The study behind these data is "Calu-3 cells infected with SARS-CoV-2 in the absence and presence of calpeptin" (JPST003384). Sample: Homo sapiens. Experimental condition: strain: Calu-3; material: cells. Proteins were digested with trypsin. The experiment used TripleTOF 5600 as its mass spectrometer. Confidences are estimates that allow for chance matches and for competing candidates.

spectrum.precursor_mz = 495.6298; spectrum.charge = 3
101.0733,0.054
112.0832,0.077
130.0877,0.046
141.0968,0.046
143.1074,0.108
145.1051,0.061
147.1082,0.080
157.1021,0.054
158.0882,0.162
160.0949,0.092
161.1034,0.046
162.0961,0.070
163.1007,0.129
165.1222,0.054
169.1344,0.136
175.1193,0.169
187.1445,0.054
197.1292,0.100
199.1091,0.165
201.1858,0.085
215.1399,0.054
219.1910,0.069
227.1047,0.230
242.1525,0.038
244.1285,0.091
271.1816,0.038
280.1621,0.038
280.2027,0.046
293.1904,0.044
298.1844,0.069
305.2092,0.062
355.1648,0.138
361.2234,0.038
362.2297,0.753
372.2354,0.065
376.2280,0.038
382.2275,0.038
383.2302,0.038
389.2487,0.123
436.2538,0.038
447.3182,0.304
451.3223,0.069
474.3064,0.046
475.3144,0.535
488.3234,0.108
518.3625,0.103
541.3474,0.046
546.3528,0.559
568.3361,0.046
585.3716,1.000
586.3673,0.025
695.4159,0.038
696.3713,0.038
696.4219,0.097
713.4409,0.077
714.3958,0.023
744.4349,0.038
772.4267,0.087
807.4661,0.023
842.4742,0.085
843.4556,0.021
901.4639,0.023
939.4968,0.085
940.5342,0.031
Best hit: [iTRAQ8plex]-GLAPEQPVTLR
Match probability: 0.99
Mods: an iTRAQ 8-plex tag on the N-terminus
Elemental formula: C59[13C]7H113N18[15N]O19
Error: +0.7 ppm
Bond coverage: 9 of 10
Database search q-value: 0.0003
Order not fixed by the main ion series: T9-L10
Annotated peaks:
ion	m/z
y1	175.12
y3	389.25
y4	488.32
y5	585.37
y5(2+)	293.19
y6	713.44
y7	842.47
b1	362.23
b2	475.31
b3	546.35
y2-17	271.18
y5-17	568.34
y6-18	695.42
a2	447.32
a3	518.36
int PV-28	169.13
int TL-28	187.14
int PV	197.13
int PE-28	199.11
int TL	215.14
int PE	227.10